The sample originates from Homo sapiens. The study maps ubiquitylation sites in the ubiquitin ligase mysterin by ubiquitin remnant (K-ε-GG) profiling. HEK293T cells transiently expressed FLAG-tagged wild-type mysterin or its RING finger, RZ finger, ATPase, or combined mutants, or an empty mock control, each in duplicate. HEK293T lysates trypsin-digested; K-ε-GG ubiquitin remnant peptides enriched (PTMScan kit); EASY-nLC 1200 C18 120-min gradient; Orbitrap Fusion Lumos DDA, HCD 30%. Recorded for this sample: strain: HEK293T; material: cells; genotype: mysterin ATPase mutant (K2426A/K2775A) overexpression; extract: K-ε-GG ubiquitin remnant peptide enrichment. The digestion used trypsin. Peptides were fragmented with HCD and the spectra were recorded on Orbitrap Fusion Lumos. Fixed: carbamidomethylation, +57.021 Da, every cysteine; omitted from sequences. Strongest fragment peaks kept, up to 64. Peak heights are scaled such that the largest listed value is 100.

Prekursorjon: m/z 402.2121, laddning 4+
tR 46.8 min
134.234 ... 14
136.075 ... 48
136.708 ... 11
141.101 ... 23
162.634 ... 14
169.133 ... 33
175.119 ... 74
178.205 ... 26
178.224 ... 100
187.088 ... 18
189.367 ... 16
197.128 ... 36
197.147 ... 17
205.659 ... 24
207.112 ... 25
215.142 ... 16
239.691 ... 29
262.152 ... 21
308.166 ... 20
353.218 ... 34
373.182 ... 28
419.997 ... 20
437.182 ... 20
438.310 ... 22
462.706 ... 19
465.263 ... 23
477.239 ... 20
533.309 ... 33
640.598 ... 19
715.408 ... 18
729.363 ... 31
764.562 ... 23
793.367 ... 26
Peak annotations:
* 175.12 = y1
* 729.36 = y5-CH4SO
* 373.18 = y3-CH4SO
* 793.37 = y5
* 438.31 = b4
* 437.18 = y3
* 462.71 = y6^2
Interpretation: IKPVLMMNK[+114.0429]M[+15.9949]DR, highly likely
Mods: a diglycine remnant of ubiquitin on K9 and oxidation on M10; Monoisotopic mass: 1604.8201 Da; Protein: Elongation factor 2 (EEF2, P13639); Organism: Homo sapiens; Measured neutral mass: 1604.819 Da; Residues whose order the peaks leave open: I1-V4, L5-M6, N8-K9, M10-D11